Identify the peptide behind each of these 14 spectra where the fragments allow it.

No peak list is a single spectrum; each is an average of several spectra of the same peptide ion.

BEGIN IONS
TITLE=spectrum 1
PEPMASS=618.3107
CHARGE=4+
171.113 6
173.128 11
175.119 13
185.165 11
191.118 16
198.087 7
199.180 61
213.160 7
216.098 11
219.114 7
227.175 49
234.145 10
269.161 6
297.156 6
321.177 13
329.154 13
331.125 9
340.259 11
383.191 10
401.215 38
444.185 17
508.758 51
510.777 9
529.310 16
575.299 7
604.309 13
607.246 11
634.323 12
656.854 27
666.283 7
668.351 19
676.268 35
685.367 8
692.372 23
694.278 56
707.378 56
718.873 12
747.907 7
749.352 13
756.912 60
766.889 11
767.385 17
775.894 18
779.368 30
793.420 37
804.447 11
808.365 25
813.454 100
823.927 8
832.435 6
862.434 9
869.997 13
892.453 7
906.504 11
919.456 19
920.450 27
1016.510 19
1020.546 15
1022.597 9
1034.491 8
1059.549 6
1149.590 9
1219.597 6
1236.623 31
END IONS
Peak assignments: [(175.119, "y1 +R"), (401.215, "y3 +PE"), (529.310, "y4 +K"), (692.372, "y5 +Y"), (793.420, "y6 +T"), (906.504, "y7 +L"), (1020.546, "y8 +N"), (510.777, "y8++"), (1149.590, "y9 +E"), (575.299, "y9++"), (1236.623, "y10 +S"), (668.351, "y11++ +V"), (718.873, "y12++ +T"), (775.894, "y13++ +N"), (832.435, "y14++ +L"), (329.154, "b3 +RGN(deam)"), (444.185, "b4 +D"), (607.246, "b5 +Y"), (694.278, "b6 +S"), (920.450, "b8 +IL"), (1034.491, "b9 +N"), (1219.597, "y10-NH3"), (766.889, "y13-H2O++"), (767.385, "y13-NH3++"), (823.927, "y14-NH3++"), (676.268, "b6-H2O"), (666.283, "a6"), (892.453, "a8"), (198.087, "NT-H2O internal"), (199.180, "IL-CO internal"), (216.098, "NT internal"), (227.175, "IL internal"), (331.125, "SEN internal")]
Best match: RGN(deam)DYSILNTVSENLTYKPER
Match probability: 99%
Formula: C106H168N30O38 | Organism: Escherichia coli

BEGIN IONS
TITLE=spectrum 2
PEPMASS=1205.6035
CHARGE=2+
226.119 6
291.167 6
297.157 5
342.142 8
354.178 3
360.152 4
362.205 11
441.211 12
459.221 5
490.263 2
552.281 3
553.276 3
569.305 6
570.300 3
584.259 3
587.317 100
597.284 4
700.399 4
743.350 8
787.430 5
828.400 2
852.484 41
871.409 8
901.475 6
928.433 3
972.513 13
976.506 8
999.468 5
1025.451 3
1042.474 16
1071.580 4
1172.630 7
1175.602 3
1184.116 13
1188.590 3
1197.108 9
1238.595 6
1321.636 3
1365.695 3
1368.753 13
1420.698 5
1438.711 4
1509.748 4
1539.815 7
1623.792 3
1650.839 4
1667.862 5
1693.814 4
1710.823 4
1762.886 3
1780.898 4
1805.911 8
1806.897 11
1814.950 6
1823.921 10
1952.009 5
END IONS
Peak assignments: [(291.167, "y3 +GSK"), (362.205, "y4 +A"), (490.263, "y5 +Q"), (587.317, "y6 +P"), (700.399, "y7 +I"), (787.430, "y8 +S"), (901.475, "y9 +N"), (972.513, "y10 +A"), (1071.580, "y11 +V"), (1172.630, "y12 +T"), (1368.753, "y14 +PV"), (1539.815, "y16 +GN"), (1667.862, "y17 +Q"), (1814.950, "y18 +F"), (1952.009, "y19 +H"), (976.506, "y19++"), (360.152, "b3 +(ac)-SQ(deam)T"), (459.221, "b4 +V"), (743.350, "b6 +HF"), (871.409, "b7 +Q"), (928.433, "b8 +G"), (1042.474, "b9 +N"), (1238.595, "b11 +PV"), (1438.711, "b13 +TV"), (1509.748, "b14 +A"), (1623.792, "b15 +N"), (1710.823, "b16 +S"), (1823.921, "b17 +I"), (569.305, "y6-H2O"), (570.300, "y6-NH3"), (1650.839, "y17-NH3"), (342.142, "b3-H2O"), (441.211, "b4-H2O"), (1025.451, "b9-NH3"), (1321.636, "b12-H2O"), (1420.698, "b13-H2O"), (1693.814, "b16-NH3"), (1805.911, "b17-H2O"), (1806.897, "b17-NH3"), (1197.108, "parent-NH3++"), (226.119, "PQ internal"), (297.157, "PQA internal"), (354.178, "PQAG internal")]
Best match: (ac)-SQ(deam)TVHFQGNPVTVANSIPQAGSK
Match probability: 99%
Formula: C104H164N30O36 | Organism: Escherichia coli

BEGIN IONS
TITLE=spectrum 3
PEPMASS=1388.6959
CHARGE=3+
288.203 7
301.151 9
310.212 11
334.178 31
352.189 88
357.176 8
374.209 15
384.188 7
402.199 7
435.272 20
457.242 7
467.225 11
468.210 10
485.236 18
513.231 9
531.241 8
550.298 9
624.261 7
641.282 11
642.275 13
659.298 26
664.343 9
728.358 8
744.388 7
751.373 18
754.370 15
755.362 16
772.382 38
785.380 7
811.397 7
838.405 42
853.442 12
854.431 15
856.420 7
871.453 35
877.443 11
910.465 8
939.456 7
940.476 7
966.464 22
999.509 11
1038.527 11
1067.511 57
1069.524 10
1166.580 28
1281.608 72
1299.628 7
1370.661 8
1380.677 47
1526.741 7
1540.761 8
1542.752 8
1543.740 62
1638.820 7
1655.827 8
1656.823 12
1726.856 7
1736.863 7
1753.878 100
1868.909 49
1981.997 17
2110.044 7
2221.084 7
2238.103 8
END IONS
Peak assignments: [(288.203, "y2 +LR"), (435.272, "y3 +F"), (550.298, "y4 +D"), (664.343, "y5 +N"), (751.373, "y6 +S"), (838.405, "y7 +S"), (966.464, "y8 +Q"), (1067.511, "y9 +T"), (1166.580, "y10 +V"), (1281.608, "y11 +D"), (1380.677, "y12 +V"), (1543.740, "y13 +Y"), (1656.823, "y14 +I"), (1753.878, "y15 +P"), (877.443, "y15++"), (1868.909, "y16 +D"), (1981.997, "y17 +L"), (2110.044, "y18 +Q"), (2238.103, "y19 +Q"), (301.151, "b3 +SNV"), (402.199, "b4 +T"), (531.241, "b5 +E"), (659.298, "b7 +GA"), (772.382, "b8 +L"), (871.453, "b9 +V"), (999.509, "b10 +Q"), (1299.628, "b13 +N(deam)GQ"), (1370.661, "b14 +A"), (1542.752, "b16 +TA"), (1655.827, "b17 +L"), (1726.856, "b18 +A"), (1736.863, "y15-NH3"), (2221.084, "y19-NH3"), (384.188, "b4-H2O"), (513.231, "b5-H2O"), (642.275, "b7-NH3"), (754.370, "b8-H2O"), (755.362, "b8-NH3"), (853.442, "b9-H2O"), (854.431, "b9-NH3"), (374.209, "a4"), (744.388, "a8"), (357.176, "QLD internal"), (457.242, "TVQQ internal"), (485.236, "QQLD internal")]
Best match: SNVTEGALVQN(deam)GQATALATVQQLDPIYVDVTQSSNDFLR
Match probability: 99%
Formula: C179H287N49O65 | Organism: Escherichia coli

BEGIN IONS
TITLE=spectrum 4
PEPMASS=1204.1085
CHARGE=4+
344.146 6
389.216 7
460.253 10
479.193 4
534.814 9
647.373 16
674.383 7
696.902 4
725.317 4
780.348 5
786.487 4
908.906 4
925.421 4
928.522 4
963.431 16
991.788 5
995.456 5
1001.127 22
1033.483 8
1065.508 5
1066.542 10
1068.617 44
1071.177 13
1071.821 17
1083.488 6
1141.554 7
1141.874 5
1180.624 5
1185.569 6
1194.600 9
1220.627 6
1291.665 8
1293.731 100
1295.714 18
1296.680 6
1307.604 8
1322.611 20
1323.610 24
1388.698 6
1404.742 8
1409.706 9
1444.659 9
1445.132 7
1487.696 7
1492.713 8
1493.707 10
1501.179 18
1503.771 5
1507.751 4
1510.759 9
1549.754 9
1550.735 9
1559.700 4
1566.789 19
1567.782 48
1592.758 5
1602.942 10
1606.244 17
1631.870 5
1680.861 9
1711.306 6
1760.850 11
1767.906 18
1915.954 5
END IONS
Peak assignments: [(786.487, "y8"), (1068.617, "y11 +PNA"), (534.814, "y11++"), (1293.731, "y13 +PQ"), (647.373, "y13++"), (696.902, "y14++ +V"), (1602.942, "y16 +PL"), (1307.604, "b11"), (1444.659, "b12 +H"), (1559.700, "b13 +D"), (780.348, "b13++"), (908.906, "b15++ +WA"), (1083.488, "b18++ +FSD"), (925.421, "b24+++"), (963.431, "b25+++ +N"), (1501.179, "b26++ +L"), (1001.127, "b26+++"), (1033.483, "b27+++ +P"), (1606.244, "b28++ +L"), (1071.177, "b28+++"), (1711.306, "b30++ +PL"), (1760.850, "b31++ +V")]
Best match: RGVEWNYSVTDHDWAFSDAHGTLENLPLPLVPQPNAATALAALR
Match probability: 90%
Formula: C217H326N60O65 | Organism: Escherichia coli

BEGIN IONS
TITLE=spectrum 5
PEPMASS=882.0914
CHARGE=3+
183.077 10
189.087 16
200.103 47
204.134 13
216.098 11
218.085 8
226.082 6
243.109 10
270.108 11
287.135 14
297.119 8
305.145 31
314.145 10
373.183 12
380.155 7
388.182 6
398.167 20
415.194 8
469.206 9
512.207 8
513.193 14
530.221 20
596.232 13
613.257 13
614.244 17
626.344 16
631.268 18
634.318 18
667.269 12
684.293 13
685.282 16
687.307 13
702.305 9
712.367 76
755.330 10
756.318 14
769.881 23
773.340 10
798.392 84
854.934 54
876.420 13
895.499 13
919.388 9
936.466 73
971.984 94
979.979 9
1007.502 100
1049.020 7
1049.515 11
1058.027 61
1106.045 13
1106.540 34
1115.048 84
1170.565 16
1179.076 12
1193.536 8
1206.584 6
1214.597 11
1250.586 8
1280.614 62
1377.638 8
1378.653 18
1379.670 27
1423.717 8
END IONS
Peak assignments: none made
Best match: no confident match

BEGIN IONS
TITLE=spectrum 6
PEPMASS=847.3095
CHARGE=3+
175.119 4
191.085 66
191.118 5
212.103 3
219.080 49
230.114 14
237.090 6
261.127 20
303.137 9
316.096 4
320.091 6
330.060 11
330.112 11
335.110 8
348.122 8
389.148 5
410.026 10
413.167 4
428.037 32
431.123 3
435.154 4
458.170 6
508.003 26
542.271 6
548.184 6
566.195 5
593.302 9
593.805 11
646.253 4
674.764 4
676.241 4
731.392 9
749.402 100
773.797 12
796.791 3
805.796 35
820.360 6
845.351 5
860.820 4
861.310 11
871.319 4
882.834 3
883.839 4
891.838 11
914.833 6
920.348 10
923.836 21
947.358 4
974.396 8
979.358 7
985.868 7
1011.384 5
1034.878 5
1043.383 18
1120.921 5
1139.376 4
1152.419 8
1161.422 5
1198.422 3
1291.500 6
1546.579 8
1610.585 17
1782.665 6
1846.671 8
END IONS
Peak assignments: [(237.090, "y2 +MS"), (1139.376, "y10"), (1846.671, "y17"), (923.836, "y17++"), (1161.422, "y21++"), (219.080, "b2 +SM"), (566.195, "b5 +DMT"), (920.348, "b8 +QPE"), (1152.419, "b21++"), (1782.665, "y17-CH4SO"), (891.838, "y17-CH4SO++"), (914.833, "y17-H2O++"), (979.358, "y18-NH3++"), (316.096, "b3-H2O"), (548.184, "b5-H2O"), (676.241, "b6-H2O"), (191.085, "a2"), (330.112, "DMT-H2O internal"), (348.122, "DMT internal"), (413.167, "PEGE internal")]
Best match: SMDMTQPEGEHSAHEGM(ox)EGMDMS
Match probability: 55%
Other candidates: SMDMTQPEGEHSAHEGMEGM(ox)DMS (35%)
Too few site-determining ions to place the modification firmly.
Organism: Escherichia coli

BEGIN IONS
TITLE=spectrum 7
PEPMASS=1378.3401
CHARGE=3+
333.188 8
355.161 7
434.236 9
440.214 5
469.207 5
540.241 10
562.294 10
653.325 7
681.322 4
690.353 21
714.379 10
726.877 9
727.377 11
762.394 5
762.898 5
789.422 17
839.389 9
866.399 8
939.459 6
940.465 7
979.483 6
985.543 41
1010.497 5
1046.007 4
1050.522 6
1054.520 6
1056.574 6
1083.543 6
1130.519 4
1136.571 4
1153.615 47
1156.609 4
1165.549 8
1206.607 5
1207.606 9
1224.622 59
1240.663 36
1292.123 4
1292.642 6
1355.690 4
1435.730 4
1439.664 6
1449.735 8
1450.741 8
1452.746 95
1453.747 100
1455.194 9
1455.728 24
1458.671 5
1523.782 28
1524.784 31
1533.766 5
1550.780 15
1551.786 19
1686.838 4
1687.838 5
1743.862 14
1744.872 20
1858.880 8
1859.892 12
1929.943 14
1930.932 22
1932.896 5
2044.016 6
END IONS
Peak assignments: [(333.188, "y3 +SAR"), (434.236, "y4 +T"), (562.294, "y5 +Q"), (690.353, "y6 +Q"), (789.422, "y7 +V"), (985.543, "y9 +PV"), (1056.574, "y10 +A"), (1240.663, "y12 +SP"), (1355.690, "y13 +D"), (1452.746, "y14 +P"), (726.877, "y14++"), (1523.782, "y15 +A"), (762.394, "y15++"), (1686.838, "y16 +Y"), (1743.862, "y17 +G"), (1858.880, "y18 +D"), (1929.943, "y19 +A"), (1292.123, "y25++"), (1455.194, "y28++ +PQT"), (714.379, "b7"), (940.465, "b9 +PE"), (1054.520, "b10 +N"), (1224.622, "b12 +VA"), (1449.735, "b14 +PQ"), (1550.780, "b15 +T"), (1046.007, "b20++"), (1435.730, "y14-NH3"), (1206.607, "b12-H2O"), (1207.606, "b12-NH3"), (1533.766, "b15-NH3"), (355.161, "PEQ internal"), (440.214, "PENV internal"), (681.322, "PQTPEQ internal"), (727.377, "y14++ isotope"), (762.898, "y15++ isotope"), (1292.642, "y25++ isotope"), (1450.741, "b14 isotope"), (1453.747, "y14 isotope"), (1524.784, "y15 isotope"), (1551.786, "b15 isotope"), (1687.838, "y16 isotope"), (1744.872, "y17 isotope"), (1859.892, "y18 isotope"), (1930.932, "y19 isotope")]
Best match: SKPVSTNPENVAPQTPEQN(deam)AIADGYAPDSPAPVVQQTSAR
Match probability: 98%
Formula: C176H278N50O65 | Organism: Escherichia coli

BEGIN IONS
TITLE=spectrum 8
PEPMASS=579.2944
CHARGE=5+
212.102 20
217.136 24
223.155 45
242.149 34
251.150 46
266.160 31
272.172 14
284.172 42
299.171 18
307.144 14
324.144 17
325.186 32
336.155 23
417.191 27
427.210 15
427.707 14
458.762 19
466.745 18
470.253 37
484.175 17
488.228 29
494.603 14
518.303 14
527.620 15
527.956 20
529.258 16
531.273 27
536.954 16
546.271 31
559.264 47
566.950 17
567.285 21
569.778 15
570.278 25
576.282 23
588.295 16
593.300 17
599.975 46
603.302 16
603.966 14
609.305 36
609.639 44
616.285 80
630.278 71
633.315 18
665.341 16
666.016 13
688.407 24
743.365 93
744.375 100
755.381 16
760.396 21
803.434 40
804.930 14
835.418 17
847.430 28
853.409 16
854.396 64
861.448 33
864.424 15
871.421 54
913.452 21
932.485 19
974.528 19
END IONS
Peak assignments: [(284.172, "y2 +HK"), (470.253, "y3 +W"), (630.278, "y4 +C(cam)"), (743.365, "y5 +I"), (871.421, "y6 +Q"), (417.191, "b3 +RME"), (488.228, "b4 +A"), (559.264, "b5 +A"), (616.285, "b6 +G"), (744.375, "b7 +K"), (529.258, "b10++ +PTN(deam)"), (593.300, "b11++ +K"), (755.381, "b14++ +PNL"), (804.930, "b15++ +V"), (536.954, "b15+++"), (913.452, "b17++ +C(cam)G"), (609.305, "b17+++"), (266.160, "y2-H2O"), (427.707, "y6-NH3++"), (633.315, "b12-NH3++"), (531.273, "a5"), (588.295, "a6"), (212.102, "PN internal"), (242.149, "QI internal"), (324.144, "WH internal"), (325.186, "PNL internal"), (484.175, "C(cam)WH internal"), (609.639, "b17+++ isotope")]
Best match: RMEAAGKPTN(deam)KPNLVC(cam)GPVQIC(cam)WHK
Match probability: 90%
Other candidates: RMEAAGKPTNKPN(deam)LVC(cam)GPVQIC(cam)WHK (10%)
Too few site-determining ions to place the modification firmly.
Formula: C125H202N38O35S3

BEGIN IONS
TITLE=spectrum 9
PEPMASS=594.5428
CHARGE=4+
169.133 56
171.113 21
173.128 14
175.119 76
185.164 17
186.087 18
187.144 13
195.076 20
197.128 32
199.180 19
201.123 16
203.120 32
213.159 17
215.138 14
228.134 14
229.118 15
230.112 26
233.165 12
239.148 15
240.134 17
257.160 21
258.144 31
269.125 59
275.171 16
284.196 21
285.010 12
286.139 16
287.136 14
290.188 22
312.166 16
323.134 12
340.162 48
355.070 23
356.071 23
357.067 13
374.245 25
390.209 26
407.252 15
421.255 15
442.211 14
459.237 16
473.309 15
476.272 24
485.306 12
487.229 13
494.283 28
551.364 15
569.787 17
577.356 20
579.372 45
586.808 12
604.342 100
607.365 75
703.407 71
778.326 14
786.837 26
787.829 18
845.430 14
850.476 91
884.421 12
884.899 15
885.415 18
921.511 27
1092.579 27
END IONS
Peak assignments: [(175.119, "y1 +R"), (421.255, "y3 +VF"), (577.356, "y4 +R"), (390.209, "y6++ +SD"), (569.787, "y9++ +PFN(deam)"), (786.837, "y12++ +C(cam)NC(cam)"), (884.899, "y14++ +PV"), (407.252, "b3 +RLH"), (494.283, "b4 +S"), (607.365, "b5 +I"), (778.326, "y12-NH3++"), (476.272, "b4-H2O"), (579.372, "a5"), (885.415, "y14++ isotope")]
Best match: RLHSIPVC(cam)NC(cam)PFN(deam)SDRVFR
Match probability: 90%
Other candidates: RLHSIPVC(cam)N(deam)C(cam)PFNSDRVFR (5%)
Too few site-determining ions to place the modification firmly.
Formula: C102H159N33O29S2

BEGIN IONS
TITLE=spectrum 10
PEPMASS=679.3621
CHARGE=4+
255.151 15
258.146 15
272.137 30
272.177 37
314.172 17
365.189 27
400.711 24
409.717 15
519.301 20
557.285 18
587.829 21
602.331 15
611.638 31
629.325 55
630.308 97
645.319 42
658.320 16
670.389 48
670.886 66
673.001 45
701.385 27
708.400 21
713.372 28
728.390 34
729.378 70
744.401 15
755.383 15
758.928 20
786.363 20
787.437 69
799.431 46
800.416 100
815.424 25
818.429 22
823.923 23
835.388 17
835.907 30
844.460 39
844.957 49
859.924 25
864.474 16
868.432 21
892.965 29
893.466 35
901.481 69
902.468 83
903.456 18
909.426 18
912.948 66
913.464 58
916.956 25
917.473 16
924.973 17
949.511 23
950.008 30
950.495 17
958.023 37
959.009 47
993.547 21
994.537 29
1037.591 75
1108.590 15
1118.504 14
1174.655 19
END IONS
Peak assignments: [(557.285, "y5"), (713.372, "y7 +GV"), (1037.591, "y10 +PVK"), (519.301, "y10++"), (1174.655, "y11 +H"), (587.829, "y11++"), (708.400, "y13++ +LQ"), (758.928, "y14++ +T"), (787.437, "y15++ +G"), (844.460, "y16++ +N"), (901.481, "y17++ +N"), (958.023, "y18++ +L"), (993.547, "y19++ +A"), (272.137, "b2 +RN(deam)"), (630.308, "b5 +MIN"), (729.378, "b6 +V"), (365.189, "b6++"), (800.416, "b7 +A"), (400.711, "b7++"), (799.431, "b22+++"), (818.429, "b23+++ +G"), (892.965, "y17-NH3++"), (949.511, "y18-NH3++"), (701.385, "a6"), (844.957, "y16++ isotope"), (893.466, "y17-NH3++ isotope"), (950.008, "y18-NH3++ isotope"), (950.495, "y18-NH3++ 2nd isotope")]
Best match: RN(deam)MINVALNNGTLQHPVKGVHTGSR
Match probability: 65%
Other candidates: RNMIN(deam)VALNNGTLQHPVKGVHTGSR (30%)
Too few site-determining ions to place the modification firmly.
Organism: Escherichia coli

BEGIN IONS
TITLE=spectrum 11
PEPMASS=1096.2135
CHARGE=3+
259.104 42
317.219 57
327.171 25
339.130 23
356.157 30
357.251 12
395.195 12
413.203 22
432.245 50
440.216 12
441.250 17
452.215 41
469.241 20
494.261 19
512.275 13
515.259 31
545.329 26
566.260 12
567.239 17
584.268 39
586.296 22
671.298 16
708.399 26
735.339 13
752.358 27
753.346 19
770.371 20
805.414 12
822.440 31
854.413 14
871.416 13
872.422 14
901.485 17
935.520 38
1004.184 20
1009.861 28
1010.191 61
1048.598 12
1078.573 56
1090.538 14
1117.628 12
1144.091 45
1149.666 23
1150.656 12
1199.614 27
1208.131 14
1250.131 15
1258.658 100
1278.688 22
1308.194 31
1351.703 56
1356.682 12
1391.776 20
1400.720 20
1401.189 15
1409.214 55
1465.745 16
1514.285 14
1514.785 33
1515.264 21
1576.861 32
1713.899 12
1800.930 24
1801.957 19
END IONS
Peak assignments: [(317.219, "y3 +IGK"), (432.245, "y4 +D"), (545.329, "y5 +I"), (708.399, "y6 +Y"), (822.440, "y7 +N"), (935.520, "y8 +L"), (1048.598, "y9 +I"), (1149.666, "y10 +T"), (1278.688, "y11 +E"), (1391.776, "y12 +L"), (1576.861, "y14 +GQ"), (1713.899, "y15 +H"), (1800.930, "y16 +S"), (1078.573, "y20++"), (1144.091, "y21++ +M"), (1208.131, "y22++ +Q"), (1258.658, "y23++ +T"), (1308.194, "y24++ +V"), (1351.703, "y25++ +S"), (1409.214, "y26++ +D"), (1465.745, "y27++ +L"), (1514.285, "y28++ +P"), (1009.861, "y28+++"), (872.422, "b9"), (805.414, "y7-NH3"), (1199.614, "y22-NH3++"), (1250.131, "y23-NH3++"), (1400.720, "y26-NH3++"), (339.130, "b4-H2O"), (452.215, "b5-H2O"), (567.239, "b6-H2O"), (753.346, "b8-H2O"), (854.413, "b9-H2O"), (1090.538, "parent-NH3+++"), (413.203, "PLDS internal"), (512.275, "PLDSV internal"), (1010.191, "y28+++ isotope"), (1150.656, "y10 isotope"), (1514.785, "y28++ isotope"), (1515.264, "y28++ 2nd isotope"), (1801.957, "y16 isotope")]
Best match: SGN(deam)PLDSVTQMGAQVSHGQLETILNYIDIGK
Match probability: 98%
Formula: C141H228N38O50S | Organism: Escherichia coli

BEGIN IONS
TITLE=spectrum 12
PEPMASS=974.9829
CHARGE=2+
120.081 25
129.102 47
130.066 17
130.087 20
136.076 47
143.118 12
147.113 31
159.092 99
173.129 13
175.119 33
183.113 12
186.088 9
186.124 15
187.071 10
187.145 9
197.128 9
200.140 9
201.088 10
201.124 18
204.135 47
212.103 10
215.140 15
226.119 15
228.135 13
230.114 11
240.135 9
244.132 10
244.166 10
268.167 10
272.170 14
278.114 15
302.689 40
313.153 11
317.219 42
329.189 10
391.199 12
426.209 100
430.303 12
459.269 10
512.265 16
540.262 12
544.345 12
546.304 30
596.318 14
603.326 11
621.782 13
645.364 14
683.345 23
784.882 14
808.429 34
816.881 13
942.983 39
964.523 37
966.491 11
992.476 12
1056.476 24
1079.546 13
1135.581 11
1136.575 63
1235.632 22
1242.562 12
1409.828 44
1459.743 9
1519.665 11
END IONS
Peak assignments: [(147.113, "y1 +K"), (204.135, "y2 +G"), (317.219, "y3 +L"), (430.303, "y4 +L"), (544.345, "y5 +N"), (426.209, "b4"), (596.318, "b6 +GI"), (683.345, "b7 +S"), (1056.476, "b10 +PM(ox)E"), (1242.562, "b11 +W"), (621.782, "b11++"), (1519.665, "b13 +YN"), (816.881, "b14++ +L"), (129.102, "y1-H2O"), (130.087, "y1-NH3"), (186.124, "y2-H2O"), (1459.743, "y13-CH4SO"), (992.476, "b10-CH4SO"), (942.983, "parent-CH4SO++"), (391.199, "YNL internal"), (136.076, "Y immonium"), (159.092, "W immonium")]
Best match: RPGN(deam)GISPM(ox)EWYNLLGK
Match probability: 99%
Formula: C87H133N23O26S

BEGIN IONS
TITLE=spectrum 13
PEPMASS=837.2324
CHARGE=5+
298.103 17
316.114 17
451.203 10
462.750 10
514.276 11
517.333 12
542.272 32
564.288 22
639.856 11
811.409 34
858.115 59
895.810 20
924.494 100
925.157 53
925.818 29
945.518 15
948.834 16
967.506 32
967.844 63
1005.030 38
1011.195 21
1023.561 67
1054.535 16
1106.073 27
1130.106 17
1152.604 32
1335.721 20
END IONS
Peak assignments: [(517.333, "y5"), (945.518, "y9"), (639.856, "y12++ +PHV"), (1335.721, "y13 +G"), (1005.030, "y19++"), (1130.106, "y21++ +HI"), (925.157, "y27+++"), (948.834, "y28+++ +A"), (967.844, "y29+++ +G"), (542.272, "b5"), (811.409, "b8 +PTA"), (924.494, "b9 +I"), (462.750, "b9++"), (1023.561, "b10 +V"), (1152.604, "b11 +E"), (967.506, "y18-H2O++"), (514.276, "a5"), (298.103, "EEG-H2O internal"), (316.114, "EEG internal")]
Best match: SAFVHPTAIVEEGASIGAN(deam)AHIGPFC(cam)IVGPHVEIGEGTVLK
Match probability: 90%
Formula: C188H293N49O57S | Organism: Escherichia coli

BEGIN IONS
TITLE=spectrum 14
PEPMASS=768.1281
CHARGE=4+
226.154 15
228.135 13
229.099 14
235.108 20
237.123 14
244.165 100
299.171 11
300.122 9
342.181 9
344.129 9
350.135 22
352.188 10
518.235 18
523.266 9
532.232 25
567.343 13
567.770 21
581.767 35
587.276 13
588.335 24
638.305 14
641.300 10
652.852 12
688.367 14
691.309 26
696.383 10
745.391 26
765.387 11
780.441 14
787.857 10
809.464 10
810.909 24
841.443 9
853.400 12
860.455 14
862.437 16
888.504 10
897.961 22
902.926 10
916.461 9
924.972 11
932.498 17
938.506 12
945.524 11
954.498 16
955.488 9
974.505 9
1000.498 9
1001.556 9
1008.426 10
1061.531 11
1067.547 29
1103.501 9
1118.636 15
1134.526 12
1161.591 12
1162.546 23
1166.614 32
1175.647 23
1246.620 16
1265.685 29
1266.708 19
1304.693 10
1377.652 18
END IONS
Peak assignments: [(244.165, "y2 +PK"), (780.441, "y7"), (1118.636, "y10 +PQL"), (1175.647, "y11 +G"), (588.335, "y11++"), (1304.693, "y12 +E"), (652.852, "y12++"), (688.367, "y13++ +A"), (1246.620, "y23++"), (235.108, "b2 +SF"), (350.135, "b3 +D"), (691.309, "b6 +PMI"), (1008.426, "b9 +SET"), (226.154, "y2-H2O"), (916.461, "y17-H2O++"), (1103.501, "b10-H2O"), (299.171, "NAI internal"), (342.181, "PMI internal"), (344.129, "DPM internal")]
Best match: SFDPMISETLVEVMN(deam)AEGPQLHTNAIPK
Match probability: 90%
Formula: C134H213N33O45S2 | Organism: Escherichia coli
Probable second peptide in the scan: TYDAHRDGFVIAGGGGMVVVEELEHALAR, charge 4, m/z 768.14; its peaks: y5 567.343, y6 696.383, y7 809.464, y8 938.506, y9 1067.547, y10 1166.614, y11 1265.685

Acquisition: The biological source of the sample is Escherichia coli. For these spectra the fragmentation method was HCD.